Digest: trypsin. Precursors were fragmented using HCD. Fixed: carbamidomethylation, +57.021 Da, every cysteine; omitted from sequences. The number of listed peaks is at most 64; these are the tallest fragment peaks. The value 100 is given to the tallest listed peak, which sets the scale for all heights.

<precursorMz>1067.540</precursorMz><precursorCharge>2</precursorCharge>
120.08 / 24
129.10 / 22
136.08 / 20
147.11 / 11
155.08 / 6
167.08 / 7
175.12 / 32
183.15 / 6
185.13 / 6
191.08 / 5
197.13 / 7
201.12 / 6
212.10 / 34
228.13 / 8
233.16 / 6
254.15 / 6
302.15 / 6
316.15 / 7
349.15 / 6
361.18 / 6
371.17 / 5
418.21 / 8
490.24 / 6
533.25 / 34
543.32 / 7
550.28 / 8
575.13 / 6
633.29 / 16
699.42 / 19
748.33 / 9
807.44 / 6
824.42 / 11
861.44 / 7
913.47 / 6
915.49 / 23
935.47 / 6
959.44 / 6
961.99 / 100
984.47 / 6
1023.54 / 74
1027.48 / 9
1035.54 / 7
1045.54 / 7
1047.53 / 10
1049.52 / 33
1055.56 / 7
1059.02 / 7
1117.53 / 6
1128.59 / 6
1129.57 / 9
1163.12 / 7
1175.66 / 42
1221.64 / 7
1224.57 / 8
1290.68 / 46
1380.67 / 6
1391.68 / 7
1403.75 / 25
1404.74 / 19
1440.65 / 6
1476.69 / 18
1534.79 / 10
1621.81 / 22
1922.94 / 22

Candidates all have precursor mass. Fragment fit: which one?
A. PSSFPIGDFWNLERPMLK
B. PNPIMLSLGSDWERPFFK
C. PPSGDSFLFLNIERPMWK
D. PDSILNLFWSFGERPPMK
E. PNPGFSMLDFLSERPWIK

PNPGFSMLDFLSERPWIK, choice E.

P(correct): 0.99
Ion assignments: 147.11 [y1] | 543.32 [y4] | 699.42 [y5] | 915.49 [y7] | 1175.66 [y9] | 1290.68 [y10] | 1403.75 [y11] | 1534.79 [y12] | 1621.81 [y13] | 913.47 [y15++] | 1922.94 [y16] | 961.99 [y16++] | 212.10 [b2] | 959.44 [b9] | 129.10 [y1-H2O] | 349.15 [b4-NH3] | 1059.02 [p-NH3++] | 155.08 [internal-PG] | 201.12 [internal-LS] | 302.15 [internal-PGF] | 120.08 [immonium F]